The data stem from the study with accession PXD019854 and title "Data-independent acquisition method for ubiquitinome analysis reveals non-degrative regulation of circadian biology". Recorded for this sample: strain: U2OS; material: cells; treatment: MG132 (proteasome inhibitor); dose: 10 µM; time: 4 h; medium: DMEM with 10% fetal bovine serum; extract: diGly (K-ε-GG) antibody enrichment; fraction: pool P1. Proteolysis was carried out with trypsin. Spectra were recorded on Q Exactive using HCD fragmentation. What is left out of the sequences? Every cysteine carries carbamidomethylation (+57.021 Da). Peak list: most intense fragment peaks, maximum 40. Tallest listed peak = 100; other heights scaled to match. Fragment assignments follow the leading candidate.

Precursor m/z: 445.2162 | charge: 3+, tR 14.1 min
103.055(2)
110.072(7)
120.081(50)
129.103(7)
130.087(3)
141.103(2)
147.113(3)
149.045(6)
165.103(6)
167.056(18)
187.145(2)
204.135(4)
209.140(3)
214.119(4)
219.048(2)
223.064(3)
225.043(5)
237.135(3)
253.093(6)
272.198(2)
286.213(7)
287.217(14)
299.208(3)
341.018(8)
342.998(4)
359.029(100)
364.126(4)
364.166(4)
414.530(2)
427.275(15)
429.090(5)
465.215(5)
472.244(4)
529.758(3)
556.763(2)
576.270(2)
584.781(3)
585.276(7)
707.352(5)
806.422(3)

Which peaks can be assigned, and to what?
147.113 y1, 204.135 y2, 364.166 y3, 465.215 y4, 707.352 y5, 806.422 y6, 472.244 y7^2, 529.758 y8^2, 129.103 y1-18, 130.087 y1-17, 584.781 y9-18^2, 585.276 y9-17^2, 110.072 imm H, 120.081 imm F

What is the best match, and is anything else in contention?
1) FQDHVK[GG]TCGK - 0.99

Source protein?
TNF receptor-associated factor 2 (TRAF2, Q12933), residues 202 to 211.

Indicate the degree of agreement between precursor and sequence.
Compared with the calculated m/z (445.2154), the error amounts to +1.7 ppm.

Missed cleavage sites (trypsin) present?
None present.

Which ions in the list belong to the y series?
y1, y2, y3, y4, y5, y6, y7 and y8.